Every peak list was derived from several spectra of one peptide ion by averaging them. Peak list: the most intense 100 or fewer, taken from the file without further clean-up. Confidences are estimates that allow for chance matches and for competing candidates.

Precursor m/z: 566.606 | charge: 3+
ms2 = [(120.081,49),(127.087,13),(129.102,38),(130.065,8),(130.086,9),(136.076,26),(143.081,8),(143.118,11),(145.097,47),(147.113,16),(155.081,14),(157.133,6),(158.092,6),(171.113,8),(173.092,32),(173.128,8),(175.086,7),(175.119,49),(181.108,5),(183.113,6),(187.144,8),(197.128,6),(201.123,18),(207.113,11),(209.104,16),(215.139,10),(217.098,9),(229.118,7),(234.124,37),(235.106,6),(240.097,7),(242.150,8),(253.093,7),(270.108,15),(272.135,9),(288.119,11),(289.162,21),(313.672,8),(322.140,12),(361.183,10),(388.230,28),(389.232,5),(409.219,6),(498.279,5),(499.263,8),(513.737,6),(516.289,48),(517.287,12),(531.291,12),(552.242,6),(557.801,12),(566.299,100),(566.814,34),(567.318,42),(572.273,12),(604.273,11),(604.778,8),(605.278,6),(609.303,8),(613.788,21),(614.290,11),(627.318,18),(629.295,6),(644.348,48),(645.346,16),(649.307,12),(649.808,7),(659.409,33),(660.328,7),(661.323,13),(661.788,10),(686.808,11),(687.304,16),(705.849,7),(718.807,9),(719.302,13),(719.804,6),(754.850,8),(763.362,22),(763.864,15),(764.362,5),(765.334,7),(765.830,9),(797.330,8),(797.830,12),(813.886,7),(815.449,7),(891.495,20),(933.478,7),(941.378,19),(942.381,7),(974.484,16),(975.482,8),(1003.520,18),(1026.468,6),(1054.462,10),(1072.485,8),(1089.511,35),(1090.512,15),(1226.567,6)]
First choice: ATDIAHN[+0.9840]C[+57.0215]GLQQVNR
ID confidence: 99%
Intensity explained: 48%
Cleavages seen: 13 of 14
Protein: Phosphoribosylformylglycinamidine synthase (purL, P15254)
Position in protein: 91-105
Species: Escherichia coli
Residues whose order the peaks leave open: C8-G9
Peak assignments: 175.119 -> y1 +R, 289.162 -> y2 +N, 388.230 -> y3 +V, 516.289 -> y4 +Q, 644.348 -> y5 +Q, 974.484 -> y8 +C[+57.0215]GL, 1089.511 -> y9 +N[+0.9840], 1226.567 -> y10 +H, 613.788 -> y10(2+), 649.307 -> y11(2+) +A, 705.849 -> y12(2+) +I, 763.362 -> y13(2+) +D, 813.886 -> y14(2+) +T, 173.092 -> b2 +AT, 288.119 -> b3 +D, 609.303 -> b6 +IAH, 941.378 -> b9 +N[+0.9840]C[+57.0215]G, 1054.462 -> b10 +L, 158.092 -> y1-NH3, 272.135 -> y2-NH3, 498.279 -> y4-H2O, 499.263 -> y4-NH3, 627.318 -> y5-NH3, 1072.485 -> y9-NH3, 754.850 -> y13-NH3(2+), 155.081 -> b2-H2O, 270.108 -> b3-H2O, 145.097 -> a2, 1026.468 -> a10, 143.118 -> internal GL-CO, 171.113 -> internal GL, 181.108 -> internal AH-CO, 201.123 -> internal DI-CO, 209.104 -> internal AH, 229.118 -> internal DI, 242.150 -> internal LQ, 253.093 -> internal HN[+0.9840], 389.232 -> y3 M+1, 517.287 -> y4 M+1, 614.290 -> y10(2+) M+1, 645.346 -> y5 M+1, 649.808 -> y11(2+) M+1, 763.864 -> y13(2+) M+1, 764.362 -> y13(2+) M+2, 942.381 -> b9 M+1, 975.482 -> y8 M+1, 1090.512 -> y9 M+1

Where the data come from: The sample analysed here came from Escherichia coli. The fragmentation method was HCD.